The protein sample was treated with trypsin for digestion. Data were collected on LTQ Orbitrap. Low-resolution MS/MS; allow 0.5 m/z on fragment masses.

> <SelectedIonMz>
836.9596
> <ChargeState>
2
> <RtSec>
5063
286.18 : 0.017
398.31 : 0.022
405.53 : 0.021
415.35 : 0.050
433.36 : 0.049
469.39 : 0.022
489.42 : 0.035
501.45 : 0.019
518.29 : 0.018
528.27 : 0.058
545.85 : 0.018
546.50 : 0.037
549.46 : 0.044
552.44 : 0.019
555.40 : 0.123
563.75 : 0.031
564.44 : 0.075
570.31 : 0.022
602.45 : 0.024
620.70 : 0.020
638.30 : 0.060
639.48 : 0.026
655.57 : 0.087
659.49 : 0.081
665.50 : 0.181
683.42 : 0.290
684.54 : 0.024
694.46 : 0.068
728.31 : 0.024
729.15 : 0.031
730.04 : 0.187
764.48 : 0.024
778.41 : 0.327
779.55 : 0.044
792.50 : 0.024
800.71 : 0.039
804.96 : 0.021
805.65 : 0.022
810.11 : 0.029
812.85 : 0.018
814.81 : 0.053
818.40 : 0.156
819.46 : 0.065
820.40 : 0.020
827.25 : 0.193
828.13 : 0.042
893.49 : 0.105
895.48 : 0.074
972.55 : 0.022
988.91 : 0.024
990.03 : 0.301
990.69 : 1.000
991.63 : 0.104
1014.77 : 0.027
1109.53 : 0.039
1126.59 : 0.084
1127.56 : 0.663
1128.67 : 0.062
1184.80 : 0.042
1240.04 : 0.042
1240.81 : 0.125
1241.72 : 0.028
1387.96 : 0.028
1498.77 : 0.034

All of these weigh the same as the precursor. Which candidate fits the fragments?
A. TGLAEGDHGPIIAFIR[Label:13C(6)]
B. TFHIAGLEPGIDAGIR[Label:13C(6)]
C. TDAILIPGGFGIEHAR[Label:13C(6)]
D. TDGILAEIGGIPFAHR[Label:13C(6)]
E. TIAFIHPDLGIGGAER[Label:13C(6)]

Candidate E. The b and y ion matches total 1 for A, 3 for B, 2 for C, 1 for D and 16 for E.

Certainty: 99%
Labelled peaks: y(8) 778.41 | y(9) 893.49 | y(10) 990.69 | y(11) 1127.56 | y(11)++ 564.44 | y(12) 1240.81 | y(13) 1387.96 | y(13)++ 694.46 | y(14)++ 730.04 | b(3) 286.18 | b(4) 433.36 | b(5) 546.50 | b(6) 683.42 | b(8) 895.48 | y(10)-H2O 972.55 | y(11)-H2O 1109.53 | y(11)-H2O++ 555.40 | b(4)-H2O 415.35 | b(5)-H2O 528.27 | a(6) 655.57 | y(7) or b(6)-H2O 665.50 | b(6) M+1 684.54 | y(8) M+1 779.55 | y(10) M+1 991.63 | y(11) M+1 1128.67 | y(12) M+1 1241.72